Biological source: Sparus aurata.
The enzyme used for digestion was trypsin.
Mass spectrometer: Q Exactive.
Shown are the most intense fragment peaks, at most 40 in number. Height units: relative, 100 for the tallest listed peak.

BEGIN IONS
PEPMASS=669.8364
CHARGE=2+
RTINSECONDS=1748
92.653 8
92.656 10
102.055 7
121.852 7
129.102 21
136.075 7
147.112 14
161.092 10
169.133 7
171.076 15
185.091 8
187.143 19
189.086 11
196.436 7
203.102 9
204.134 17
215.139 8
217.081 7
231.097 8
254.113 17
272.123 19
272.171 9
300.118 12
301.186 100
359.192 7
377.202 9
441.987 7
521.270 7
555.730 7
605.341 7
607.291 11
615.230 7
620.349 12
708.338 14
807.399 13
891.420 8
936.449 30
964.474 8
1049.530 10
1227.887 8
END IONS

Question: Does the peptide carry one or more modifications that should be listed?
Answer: No modification to report.

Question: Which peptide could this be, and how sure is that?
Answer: TSTIEVTTETEK (very high, 99%)

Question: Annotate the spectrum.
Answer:
- 102.055: E immonium
- 129.102: y1-H2O+
- 147.112: y1+
- 161.092: a2+
- 171.076: b2-H2O+
- 189.086: b2+
- 272.123: b3-H2O+
- 359.192: y3-H2O+
- 377.202: y3+
- 607.291: y5+
- 708.338: y6+
- 807.399: y7+
- 936.449: y8+
- 1049.530: y9+